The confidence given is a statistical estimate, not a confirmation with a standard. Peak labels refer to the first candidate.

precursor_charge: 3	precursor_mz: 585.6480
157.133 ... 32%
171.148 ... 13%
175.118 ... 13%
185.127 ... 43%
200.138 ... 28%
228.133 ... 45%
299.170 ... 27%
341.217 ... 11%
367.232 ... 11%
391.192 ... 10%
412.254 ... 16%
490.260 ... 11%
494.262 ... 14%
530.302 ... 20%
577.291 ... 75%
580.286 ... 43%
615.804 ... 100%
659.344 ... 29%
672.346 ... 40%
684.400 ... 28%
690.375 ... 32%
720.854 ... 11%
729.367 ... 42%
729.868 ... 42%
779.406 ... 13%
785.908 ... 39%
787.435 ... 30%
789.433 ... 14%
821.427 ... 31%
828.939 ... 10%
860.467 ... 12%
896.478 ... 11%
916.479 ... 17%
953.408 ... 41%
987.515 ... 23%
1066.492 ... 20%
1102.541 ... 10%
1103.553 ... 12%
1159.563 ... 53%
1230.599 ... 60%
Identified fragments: {"157.13": "a2", "175.12": "y1", "185.13": "b2", "200.14": "LN-CO internal", "228.13": "LN internal", "299.17": "ALN internal", "341.22": "LNI internal", "412.25": "b4", "494.26": "y8++", "530.30": "y4", "580.29": "y10++", "615.80": "y11++", "659.34": "y5", "672.35": "y12++", "720.85": "y13-NH3++", "729.37": "y13++", "729.87": "y13++ 13C", "785.91": "y14++", "787.44": "y6", "821.43": "y15++", "916.48": "y7", "987.52": "y8", "1102.54": "y9", "1103.55": "y9 13C", "1159.56": "y10", "1230.60": "y11"}
Call: IALNIAGDAEKEQINR
Estimated probability: 95%
Lower-ranked matches: -
Calculated monoisotopic mass: 1753.9323 Da
Precursor error: -5.7 ppm
Intensity explained: 73%
Order not shown by the fragments: Q13-N15

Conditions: The proteins underwent trypsin digestion. Fragmentation was carried out by HCD, with Orbitrap Fusion Lumos as the instrument.